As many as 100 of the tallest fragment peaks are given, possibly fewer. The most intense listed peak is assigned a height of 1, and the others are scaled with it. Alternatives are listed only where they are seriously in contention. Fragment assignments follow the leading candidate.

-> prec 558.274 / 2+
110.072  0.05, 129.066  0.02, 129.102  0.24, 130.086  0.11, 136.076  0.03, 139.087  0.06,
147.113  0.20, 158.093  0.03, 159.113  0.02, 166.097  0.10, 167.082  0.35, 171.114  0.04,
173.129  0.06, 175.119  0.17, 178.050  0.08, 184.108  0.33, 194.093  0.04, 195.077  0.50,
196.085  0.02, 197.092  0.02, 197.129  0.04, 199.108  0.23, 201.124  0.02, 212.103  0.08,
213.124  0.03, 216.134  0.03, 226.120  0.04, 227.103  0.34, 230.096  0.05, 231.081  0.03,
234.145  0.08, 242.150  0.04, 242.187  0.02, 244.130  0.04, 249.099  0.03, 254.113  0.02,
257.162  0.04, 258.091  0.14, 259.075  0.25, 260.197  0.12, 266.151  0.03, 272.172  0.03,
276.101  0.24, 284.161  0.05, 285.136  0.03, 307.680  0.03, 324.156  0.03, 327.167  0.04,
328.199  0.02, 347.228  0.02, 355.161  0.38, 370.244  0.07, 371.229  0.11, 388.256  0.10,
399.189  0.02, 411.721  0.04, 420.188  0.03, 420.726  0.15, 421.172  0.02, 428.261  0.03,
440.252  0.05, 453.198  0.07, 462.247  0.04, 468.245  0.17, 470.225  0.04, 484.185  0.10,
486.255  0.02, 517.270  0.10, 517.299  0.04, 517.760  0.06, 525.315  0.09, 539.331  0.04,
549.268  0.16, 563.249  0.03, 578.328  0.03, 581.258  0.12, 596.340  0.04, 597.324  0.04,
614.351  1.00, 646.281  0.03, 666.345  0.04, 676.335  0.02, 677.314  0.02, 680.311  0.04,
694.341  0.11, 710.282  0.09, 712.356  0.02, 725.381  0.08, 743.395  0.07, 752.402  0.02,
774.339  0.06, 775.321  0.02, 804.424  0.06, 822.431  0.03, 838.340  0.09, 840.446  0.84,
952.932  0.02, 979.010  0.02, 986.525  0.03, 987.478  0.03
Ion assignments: 147.113 -> y1 +K, 260.197 -> y2 +L, 388.256 -> y3 +Q, 517.299 -> y4 +E, 614.351 -> y5 +P, 307.680 -> y5 2+, 743.395 -> y6 +E, 840.446 -> y7 +P, 420.726 -> y7 2+, 987.478 -> y8 +M[+15.9949], 276.101 -> b2 +QM[+15.9949], 129.102 -> y1-H2O, 130.086 -> y1-NH3, 242.187 -> y2-H2O, 370.244 -> y3-H2O, 371.229 -> y3-NH3, 596.340 -> y5-H2O, 597.324 -> y5-NH3, 725.381 -> y6-H2O, 822.431 -> y7-H2O, 411.721 -> y7-H2O 2+, 212.103 -> b2-CH4SO, 258.091 -> b2-H2O, 259.075 -> b2-NH3, 484.185 -> b4-H2O, 710.282 -> b6-H2O, 838.340 -> b7-H2O, 549.268 -> precursor-H2O 2+, 199.108 -> PE-CO internal, 227.103 -> PE internal, 242.150 -> QL internal, 324.156 -> PEP internal, 355.161 -> PEQ internal, 453.198 -> PEPE internal, 468.245 -> PEQL internal, 581.258 -> PEPEQ internal, 694.341 -> PEPEQL internal
Sequence: QM[+15.9949]PEPEQLK
Chance of being right: 99%
Mods: oxidation on M2 | Elemental formula: C47H78N12O17S | Calculated monoisotopic mass: 1114.5329 Da | Intensity explained: 63% | Source protein: Protein diaphanous homolog 1 (DIAPH1, O60610) | Residues whose order the peaks leave open: none

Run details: Taxonomy: Homo sapiens. Proteins were cut into peptides with trypsin. The fragmentation method was HCD.